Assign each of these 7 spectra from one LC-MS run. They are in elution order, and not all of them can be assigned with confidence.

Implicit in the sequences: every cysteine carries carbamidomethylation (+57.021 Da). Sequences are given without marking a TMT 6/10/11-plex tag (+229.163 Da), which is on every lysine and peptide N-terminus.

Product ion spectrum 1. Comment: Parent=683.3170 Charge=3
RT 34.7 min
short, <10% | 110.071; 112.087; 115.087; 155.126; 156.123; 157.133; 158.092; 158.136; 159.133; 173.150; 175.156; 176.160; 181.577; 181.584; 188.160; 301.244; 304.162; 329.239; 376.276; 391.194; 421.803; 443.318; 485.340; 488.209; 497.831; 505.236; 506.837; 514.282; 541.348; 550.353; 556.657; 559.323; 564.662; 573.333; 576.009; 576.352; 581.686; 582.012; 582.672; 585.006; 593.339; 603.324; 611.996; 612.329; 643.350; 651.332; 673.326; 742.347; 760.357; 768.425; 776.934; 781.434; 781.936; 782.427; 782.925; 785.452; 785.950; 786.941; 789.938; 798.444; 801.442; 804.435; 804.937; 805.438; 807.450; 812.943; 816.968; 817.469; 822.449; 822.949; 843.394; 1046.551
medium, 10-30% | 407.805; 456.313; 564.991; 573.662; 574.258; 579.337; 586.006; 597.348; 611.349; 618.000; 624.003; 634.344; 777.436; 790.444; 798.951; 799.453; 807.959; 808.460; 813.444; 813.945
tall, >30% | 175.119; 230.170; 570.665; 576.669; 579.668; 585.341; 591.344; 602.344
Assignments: 175.119 [y1 +R]; 304.162 [y2 +E]; 391.194 [y3 +S]; 505.236 [y4 +N]; 329.239 [b1 +V]; 485.340 [b2 +R]; 421.803 [b3++ +K]; 158.092 [y1-NH3]; 488.209 [y4-NH3]; 574.258 [y5-H3PO4]; 673.326 [y6-H3PO4]; 760.357 [y7-H3PO4]; 456.313 [b4-H3PO4++]; 301.244 [a1]; 112.087 [immonium R-NH3]; 230.170 [tag ion]
Plausible peptides:
- VRKS[Phospho]T[Phospho]SVS[Phospho]NSER [0.45]
- VRKS[Phospho]TS[Phospho]VS[Phospho]NSER [0.40]
- something unlisted [0.15]

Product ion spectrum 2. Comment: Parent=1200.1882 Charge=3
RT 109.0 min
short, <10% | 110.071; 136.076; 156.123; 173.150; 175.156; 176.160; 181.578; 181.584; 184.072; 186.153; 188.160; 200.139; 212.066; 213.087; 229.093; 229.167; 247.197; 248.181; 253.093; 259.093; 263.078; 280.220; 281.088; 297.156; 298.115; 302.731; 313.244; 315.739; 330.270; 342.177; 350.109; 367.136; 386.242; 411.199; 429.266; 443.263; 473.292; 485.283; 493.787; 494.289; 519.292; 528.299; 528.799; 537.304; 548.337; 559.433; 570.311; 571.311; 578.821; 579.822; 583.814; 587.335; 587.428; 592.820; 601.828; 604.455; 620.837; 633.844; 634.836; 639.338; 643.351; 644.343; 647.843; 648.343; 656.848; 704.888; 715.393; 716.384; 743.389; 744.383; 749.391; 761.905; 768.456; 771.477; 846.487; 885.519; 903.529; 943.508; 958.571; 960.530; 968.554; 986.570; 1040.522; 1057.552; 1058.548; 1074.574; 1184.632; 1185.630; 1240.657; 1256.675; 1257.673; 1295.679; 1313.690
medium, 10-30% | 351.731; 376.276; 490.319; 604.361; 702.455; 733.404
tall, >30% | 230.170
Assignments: 376.276 [y1 +K]; 490.319 [y2 +N]; 604.361 [y3 +N]; 733.404 [y4 +E]; 846.487 [y5 +L]; 960.530 [y6 +N]; 1074.574 [y7 +N]; 587.428 [b1 +K]; 702.455 [b2 +D]; 351.731 [b2++]; 473.292 [y2-NH3]; 587.335 [y3-NH3]; 715.393 [y4-H2O]; 716.384 [y4-NH3]; 943.508 [y6-NH3]; 1057.552 [y7-NH3]; 1256.675 [y9-H3PO4]; 771.477 [b3-H3PO4]; 386.242 [b3-H3PO4++]; 885.519 [b4-H3PO4]; 443.263 [b4-H3PO4++]; 986.570 [b5-H3PO4]; 493.787 [b5-H3PO4++]; 559.433 [a1]; 342.177 [LNN internal]; 230.170 [tag ion]; 1058.548 [y7-NH3 isotope]; 1257.673 [y9-H3PO4 isotope]
Plausible peptides:
- KDS[Phospho]NTS[Phospho]EQLNNS[Phospho]NNS[Phospho]LNNLENNK [0.95]
Precursor mass error: +0.9 ppm | Bonds covered: 9 of 22 | Order not fixed by the main ion series: S3-L16

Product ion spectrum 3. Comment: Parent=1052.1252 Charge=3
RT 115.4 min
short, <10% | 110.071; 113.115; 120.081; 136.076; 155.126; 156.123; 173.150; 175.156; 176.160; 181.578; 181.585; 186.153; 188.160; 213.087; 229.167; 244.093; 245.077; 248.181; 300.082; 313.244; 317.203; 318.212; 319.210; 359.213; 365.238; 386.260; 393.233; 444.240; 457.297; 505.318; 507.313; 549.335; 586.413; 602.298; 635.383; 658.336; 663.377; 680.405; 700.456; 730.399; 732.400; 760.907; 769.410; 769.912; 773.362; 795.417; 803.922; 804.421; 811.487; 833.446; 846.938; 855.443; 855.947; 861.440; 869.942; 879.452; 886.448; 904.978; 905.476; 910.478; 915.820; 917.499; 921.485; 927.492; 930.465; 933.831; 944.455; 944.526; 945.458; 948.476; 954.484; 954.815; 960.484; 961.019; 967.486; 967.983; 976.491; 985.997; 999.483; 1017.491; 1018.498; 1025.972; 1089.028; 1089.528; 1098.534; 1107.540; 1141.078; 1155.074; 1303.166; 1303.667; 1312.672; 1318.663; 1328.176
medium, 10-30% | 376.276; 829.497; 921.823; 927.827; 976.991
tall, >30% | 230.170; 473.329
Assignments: 376.276 [y1 +K]; 473.329 [y2 +P]; 586.413 [y3 +I]; 700.456 [y4 +N]; 829.497 [y5 +E]; 944.526 [y6 +D]; 393.233 [b1 +Y]; 549.335 [b2 +R]; 663.377 [b3 +N]; 879.452 [b5 +SE]; 811.487 [y5-H2O]; 927.492 [y6-NH3]; 732.400 [b4-H2O]; 861.440 [b5-H2O]; 948.476 [b6-H3PO4]; 365.238 [a1]; 635.383 [a3]; 136.076 [immonium Y]; 230.170 [tag ion]
Plausible peptides:
- YRNSES[Phospho]S[Phospho]Y[Phospho]KS[Phospho]MVDENIPK [0.70]
- YRNS[Phospho]ESS[Phospho]Y[Phospho]KS[Phospho]MVDENIPK [0.20]

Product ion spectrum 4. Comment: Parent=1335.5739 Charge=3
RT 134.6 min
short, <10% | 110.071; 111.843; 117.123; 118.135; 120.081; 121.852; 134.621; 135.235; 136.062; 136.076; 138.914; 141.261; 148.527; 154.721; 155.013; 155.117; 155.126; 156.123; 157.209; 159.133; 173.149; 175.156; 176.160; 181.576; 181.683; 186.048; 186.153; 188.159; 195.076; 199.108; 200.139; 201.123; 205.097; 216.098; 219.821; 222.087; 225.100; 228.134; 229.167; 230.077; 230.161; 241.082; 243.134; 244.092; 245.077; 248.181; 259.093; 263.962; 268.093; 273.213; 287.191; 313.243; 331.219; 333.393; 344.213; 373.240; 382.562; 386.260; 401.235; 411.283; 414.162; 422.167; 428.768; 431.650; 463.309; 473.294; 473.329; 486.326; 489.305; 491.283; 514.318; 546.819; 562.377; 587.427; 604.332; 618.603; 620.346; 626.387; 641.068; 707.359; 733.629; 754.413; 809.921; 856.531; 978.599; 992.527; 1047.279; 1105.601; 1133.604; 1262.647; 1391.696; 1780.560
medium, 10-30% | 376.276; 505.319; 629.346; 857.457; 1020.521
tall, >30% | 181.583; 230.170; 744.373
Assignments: 376.276 [y1 +K]; 505.319 [y2 +E]; 620.346 [y3 +D]; 489.305 [y4++ +K]; 546.819 [y5++ +D]; 604.332 [y6++ +D]; 287.191 [b1 +G]; 401.235 [b2 +N]; 514.318 [b3 +L]; 629.346 [b4 +D]; 744.373 [b5 +D]; 857.457 [b6 +I]; 1020.521 [b7 +Y]; 1133.604 [b8 +L]; 1262.647 [b9 +E]; 1391.696 [b10 +E]; 809.921 [y10-H3PO4++]; 373.240 [a2]; 486.326 [a3]; 992.527 [a7]; 136.076 [immonium Y]; 230.170 [tag ion]
Plausible peptides:
- GNLDDIYLEES[Phospho]DM[Oxidation]S[Phospho]STIS[Phospho]INDDDKDEK [0.25]
- GNLDDIYLEES[Phospho]DM[Oxidation]SS[Phospho]TIS[Phospho]INDDDKDEK [0.20]
- GNLDDIYLEESDM[Oxidation]S[Phospho]S[Phospho]TIS[Phospho]INDDDKDEK [0.15]
- GNLDDIYLEES[Phospho]DM[Oxidation]SST[Phospho]IS[Phospho]INDDDKDEK [0.15]
- something unlisted [0.25]

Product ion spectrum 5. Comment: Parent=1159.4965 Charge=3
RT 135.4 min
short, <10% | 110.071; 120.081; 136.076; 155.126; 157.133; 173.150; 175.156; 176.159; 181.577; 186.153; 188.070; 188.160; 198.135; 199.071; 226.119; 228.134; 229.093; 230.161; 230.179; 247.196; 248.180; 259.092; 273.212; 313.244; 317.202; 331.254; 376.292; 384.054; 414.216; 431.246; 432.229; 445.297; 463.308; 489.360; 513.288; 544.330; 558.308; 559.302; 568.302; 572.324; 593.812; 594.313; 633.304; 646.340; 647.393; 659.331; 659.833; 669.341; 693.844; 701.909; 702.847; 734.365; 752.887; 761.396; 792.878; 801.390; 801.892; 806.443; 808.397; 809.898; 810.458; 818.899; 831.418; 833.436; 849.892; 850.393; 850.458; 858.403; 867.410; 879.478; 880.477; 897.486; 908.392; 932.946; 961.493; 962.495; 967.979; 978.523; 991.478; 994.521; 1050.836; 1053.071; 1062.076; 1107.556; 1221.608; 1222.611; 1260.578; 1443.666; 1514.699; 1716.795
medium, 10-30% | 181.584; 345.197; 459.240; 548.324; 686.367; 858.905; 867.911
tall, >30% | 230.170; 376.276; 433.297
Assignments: 376.276 [y1 +K]; 433.297 [y2 +G]; 548.324 [y3 +D]; 647.393 [y4 +V]; 810.458 [y5 +Y]; 345.197 [b1 +D]; 459.240 [b2 +N]; 572.324 [b3 +I]; 686.367 [b4 +N]; 833.436 [b5 +F]; 961.493 [b6 +Q]; 559.302 [b7++ +R]; 879.478 [y6-H3PO4]; 1107.556 [y8-H3PO4]; 1221.608 [y9-H3PO4]; 669.341 [b4-NH3]; 593.812 [b8-H3PO4++]; 659.331 [b9-H3PO4++]; 317.202 [a1]; 431.246 [a2]; 544.330 [a3]; 120.081 [immonium F]; 136.076 [immonium Y]; 230.170 [tag ion]; 594.313 [b8-H3PO4++ isotope]; 659.833 [b9-H3PO4++ isotope]; 880.477 [y6-H3PO4 isotope]; 1222.611 [y9-H3PO4 isotope]
Plausible peptides:
- DNINFQRS[Phospho]MS[Phospho]VDDFVNNNS[Phospho]YVDGK [0.95]
Precursor mass error: +2.2 ppm | Bonds covered: 12 of 23 | Order not fixed by the main ion series: S8-S19

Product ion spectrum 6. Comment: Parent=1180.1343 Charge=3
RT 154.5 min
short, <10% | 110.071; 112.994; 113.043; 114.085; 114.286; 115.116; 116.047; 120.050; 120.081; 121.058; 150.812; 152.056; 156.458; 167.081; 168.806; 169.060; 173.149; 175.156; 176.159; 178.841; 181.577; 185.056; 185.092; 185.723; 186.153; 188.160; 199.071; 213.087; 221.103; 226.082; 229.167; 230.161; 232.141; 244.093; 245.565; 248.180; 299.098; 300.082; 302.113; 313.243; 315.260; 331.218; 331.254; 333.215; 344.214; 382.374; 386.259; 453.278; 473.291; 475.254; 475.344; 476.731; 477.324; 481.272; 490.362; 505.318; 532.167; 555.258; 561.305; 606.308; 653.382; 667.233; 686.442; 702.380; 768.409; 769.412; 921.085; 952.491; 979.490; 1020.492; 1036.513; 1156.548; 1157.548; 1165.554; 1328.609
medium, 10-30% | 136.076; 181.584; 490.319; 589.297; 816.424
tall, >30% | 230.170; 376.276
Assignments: 376.276 [y1 +K]; 490.319 [y2 +N]; 653.382 [y3 +Y]; 768.409 [y4 +D]; 475.254 [b2 +MN]; 589.297 [b3 +N]; 702.380 [b4 +I]; 816.424 [b5 +N]; 979.490 [b6 +Y]; 1036.513 [b7 +G]; 1165.554 [b8 +E]; 1328.609 [b9 +Y]; 473.291 [y2-NH3]; 333.215 [a1]; 561.305 [a3]; 136.076 [immonium Y]; 230.170 [tag ion]
Plausible peptides:
- MNNINYGEYLNSDDAYS[Phospho]S[Phospho]S[Phospho]YDYNK [0.10]
- MNNINYGEYLNSDDAY[Phospho]S[Phospho]S[Phospho]SYDYNK [0.05]
- MNNINYGEYLNSDDAY[Phospho]SS[Phospho]S[Phospho]YDYNK [0.05]
- MNNINYGEYLNSDDAY[Phospho]S[Phospho]SS[Phospho]YDYNK [0.05]
- something unlisted [0.75]

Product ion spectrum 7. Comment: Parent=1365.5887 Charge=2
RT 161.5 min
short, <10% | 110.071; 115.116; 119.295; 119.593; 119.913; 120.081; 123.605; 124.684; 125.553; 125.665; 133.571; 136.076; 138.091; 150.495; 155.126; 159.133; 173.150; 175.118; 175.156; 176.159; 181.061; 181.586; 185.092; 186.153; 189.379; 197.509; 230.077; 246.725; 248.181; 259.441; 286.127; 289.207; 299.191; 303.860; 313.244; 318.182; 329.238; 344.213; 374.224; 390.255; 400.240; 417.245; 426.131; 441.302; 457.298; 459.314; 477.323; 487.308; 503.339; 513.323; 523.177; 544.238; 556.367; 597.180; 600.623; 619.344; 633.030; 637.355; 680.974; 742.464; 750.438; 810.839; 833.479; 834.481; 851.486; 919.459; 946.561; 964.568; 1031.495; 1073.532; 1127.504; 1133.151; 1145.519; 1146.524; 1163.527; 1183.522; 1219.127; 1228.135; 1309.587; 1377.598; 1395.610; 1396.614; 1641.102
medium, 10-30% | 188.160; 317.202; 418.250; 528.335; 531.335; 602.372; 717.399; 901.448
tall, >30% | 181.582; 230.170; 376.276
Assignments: none
Plausible peptides: none found

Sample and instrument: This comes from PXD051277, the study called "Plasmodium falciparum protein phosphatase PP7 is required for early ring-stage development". Origin (species): Plasmodium falciparum 3D7. Conditions of this sample: strain: 3D7 DiCre PP7-HA:loxP; material: schizonts (saponin-lysed parasite pellet); medium: RPMI 1640 with Albumax II in human erythrocytes; extract: SMOAC phosphopeptide enrichment, basic reversed-phase fractionation; tmt channels: vehicle (DMSO) vs rapamycin-induced PP7 disruption, 5 each; fraction: fraction 4. The proteins were cleaved with trypsin. Instrument used: Orbitrap Eclipse. Fragmentation used: HCD.